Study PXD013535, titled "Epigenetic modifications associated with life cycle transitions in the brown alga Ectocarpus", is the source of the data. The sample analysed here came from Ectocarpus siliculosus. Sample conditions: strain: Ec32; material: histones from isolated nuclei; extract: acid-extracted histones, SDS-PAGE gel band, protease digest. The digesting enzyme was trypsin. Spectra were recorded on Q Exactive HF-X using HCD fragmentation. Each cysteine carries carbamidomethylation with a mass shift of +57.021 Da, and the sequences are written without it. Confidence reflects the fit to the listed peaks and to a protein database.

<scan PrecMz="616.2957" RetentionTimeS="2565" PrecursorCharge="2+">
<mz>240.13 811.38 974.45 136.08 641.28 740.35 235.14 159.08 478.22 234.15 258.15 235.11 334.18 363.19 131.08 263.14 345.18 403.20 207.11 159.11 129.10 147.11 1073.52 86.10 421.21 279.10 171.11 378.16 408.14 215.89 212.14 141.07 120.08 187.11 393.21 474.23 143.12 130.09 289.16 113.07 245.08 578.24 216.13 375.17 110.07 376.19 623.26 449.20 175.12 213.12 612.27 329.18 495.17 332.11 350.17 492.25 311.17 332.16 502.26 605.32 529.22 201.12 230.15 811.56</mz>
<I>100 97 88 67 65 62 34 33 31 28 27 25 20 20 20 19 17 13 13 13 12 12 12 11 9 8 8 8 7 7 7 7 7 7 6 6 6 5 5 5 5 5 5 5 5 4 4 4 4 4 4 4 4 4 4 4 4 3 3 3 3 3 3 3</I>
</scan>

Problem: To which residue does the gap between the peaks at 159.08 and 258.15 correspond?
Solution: The match is valine (V): gap 99.07, residue mass 99.07.

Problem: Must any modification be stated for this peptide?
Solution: No modification to report.

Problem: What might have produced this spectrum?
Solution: ASVYAVYDESK
Confidence in the match: very strong, 99%

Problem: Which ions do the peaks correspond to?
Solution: y1 147.11 | y2 234.15 | y3 363.19 | y4 478.22 | y5 641.28 | y6 740.35 | y7 811.38 | y8 974.45 | y9 1073.52 | b2 159.08 | b3 258.15 | b4 421.21 | b5 492.25 | y1-H2O 129.10 | y1-NH3 130.09 | y2-H2O 216.13 | y3-H2O 345.18 | y5-H2O 623.26 | b2-H2O 141.07 | b3-H2O 240.13 | b4-H2O 403.20 | b5-H2O 474.23 | a2 131.08 | a3 230.15 | a4 393.21 | int AV-CO 143.12 | int SV-CO 159.11 | int AV 171.11 | int SV 187.11 | int YA-CO 207.11 | int YA 235.11 | int VY-CO 235.14 | int DE 245.08 | int VY 263.14 | int YD 279.10 | int DES 332.11 | int SVY-H2O 332.16 | int VYA 334.18 | int SVY 350.17 | int YDE 408.14 | int AVYD 449.20 | int YDES 495.17 | immonium Y 136.08